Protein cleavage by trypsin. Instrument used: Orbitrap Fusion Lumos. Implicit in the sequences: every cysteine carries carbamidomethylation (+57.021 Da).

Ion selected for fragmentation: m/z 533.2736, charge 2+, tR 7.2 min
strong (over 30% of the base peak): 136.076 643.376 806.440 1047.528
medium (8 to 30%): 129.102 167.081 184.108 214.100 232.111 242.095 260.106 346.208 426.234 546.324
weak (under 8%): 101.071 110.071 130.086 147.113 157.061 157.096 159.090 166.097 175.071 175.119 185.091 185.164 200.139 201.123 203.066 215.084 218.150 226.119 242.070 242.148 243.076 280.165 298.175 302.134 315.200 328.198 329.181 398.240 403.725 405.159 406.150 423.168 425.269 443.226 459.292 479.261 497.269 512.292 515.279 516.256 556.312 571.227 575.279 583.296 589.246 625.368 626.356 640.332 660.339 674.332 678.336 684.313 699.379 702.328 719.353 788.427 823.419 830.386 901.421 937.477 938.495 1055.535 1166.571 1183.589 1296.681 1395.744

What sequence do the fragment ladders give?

Given a precursor m/z of 533.2736 and a charge of 2+, the neutral mass equals 1064.533 Da.

y ladder from the C-terminus, baseline water + proton = 19.018:
y1 147.113: +128.095 = K
y2 218.150: +71.037 = A
y3 346.208: +128.058 = Q
y4 459.292: +113.084 = L/I
y5 546.324: +87.032 = S
y6 643.376: +97.052 = P
y7 806.440: +163.064 = Y
y8 937.477: +131.037 = M
Remaining mass between the last y ion and MH+: 128.06 = Q

Take a proton (1.007) as the start and read the b series from the N-terminus:
b2 260.106: +259.099 = a gap that may be C(+57.02) + V, or M + Q (this step gives no order)
b3 423.168: +163.062 = Y

Peptide matched to the spectrum: QMYPSIQAK, computed mass 1064.532 Da. These steps cannot tell L from I.

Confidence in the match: confident, 99%
Interpreted peaks:
y1	147.113
y2	218.150
y3	346.208
y4	459.292
y5	546.324
y6	643.376
y7	806.440
y7^2	403.725
y8	937.477
b2	260.106
b3	423.168
y1-H2O	129.102
y1-NH3	130.086
y2-H2O	200.139
y2-NH3	201.123
y3-H2O	328.198
y3-NH3	329.181
y6-H2O	625.368
y6-NH3	626.356
y7-H2O	788.427
b2-H2O	242.095
b2-NH3	243.076
b3-H2O	405.159
b5-H2O	589.246
b6-H2O	702.328
b7-H2O	830.386
b8-H2O	901.421
a1	101.071
a2	232.111
int PS-CO	157.096
int PS-H2O	167.081
int PS	185.091
int IQ	242.148
int PSI-H2O	280.165
int PSI	298.175
int PSIQ	426.234
int PSIQA	497.269
immonium Y	136.076